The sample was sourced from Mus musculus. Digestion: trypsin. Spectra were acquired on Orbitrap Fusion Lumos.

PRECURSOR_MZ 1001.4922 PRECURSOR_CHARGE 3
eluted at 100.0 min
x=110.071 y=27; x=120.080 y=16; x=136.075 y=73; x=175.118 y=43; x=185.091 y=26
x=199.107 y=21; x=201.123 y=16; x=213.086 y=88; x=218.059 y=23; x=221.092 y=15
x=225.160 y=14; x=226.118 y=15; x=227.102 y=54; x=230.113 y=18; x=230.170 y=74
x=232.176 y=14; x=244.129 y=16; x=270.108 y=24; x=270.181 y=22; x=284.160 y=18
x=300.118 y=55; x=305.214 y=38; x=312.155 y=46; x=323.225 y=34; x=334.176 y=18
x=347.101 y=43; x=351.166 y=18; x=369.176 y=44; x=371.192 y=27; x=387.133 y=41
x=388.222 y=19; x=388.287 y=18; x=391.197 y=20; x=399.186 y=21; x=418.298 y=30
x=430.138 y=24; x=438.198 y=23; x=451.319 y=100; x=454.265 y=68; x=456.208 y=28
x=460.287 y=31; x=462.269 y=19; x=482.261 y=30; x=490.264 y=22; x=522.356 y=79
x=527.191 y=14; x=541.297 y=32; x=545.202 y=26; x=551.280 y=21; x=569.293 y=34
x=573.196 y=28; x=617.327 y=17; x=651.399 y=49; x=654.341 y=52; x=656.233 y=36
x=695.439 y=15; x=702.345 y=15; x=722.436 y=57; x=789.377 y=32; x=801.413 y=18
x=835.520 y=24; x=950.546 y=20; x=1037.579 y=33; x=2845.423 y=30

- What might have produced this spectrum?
  SPDVGLYGVIPEC[Carbamidomethyl]GETYQSDLAEAK[TMTpro], probability 99%

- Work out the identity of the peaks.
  [(136.075, "imm. Y"), (185.091, "b2+"), (270.181, "int. VGL"), (300.118, "b3+"), (305.214, "cleaved tag"), (312.155, "int. PDV"), (334.176, "int. GLY"), (347.101, "int. EC[Carbamidomethyl]G"), (369.176, "int. PDVG"), (371.192, "a4+"), (387.133, "int. PEC[Carbamidomethyl]"), (391.197, "int. GLYG"), (399.186, "b4+"), (438.198, "b5-H2O+"), (451.319, "y1+"), (456.208, "b5+"), (482.261, "int. PDVGL"), (522.356, "y2+"), (541.297, "a6+"), (551.280, "b6-H2O+"), (569.293, "b6+"), (573.196, "int. PEC[Carbamidomethyl]GE"), (651.399, "y3+"), (722.436, "y4+"), (789.377, "b8+"), (835.520, "y5+"), (950.546, "y6+"), (1037.579, "y7+")]

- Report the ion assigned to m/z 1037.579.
  What appears at m/z 1037.579 is y7+, namely the last 7 residues (SDLAEAK), charge 1+.

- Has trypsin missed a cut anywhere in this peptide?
  Missed cleavages: none.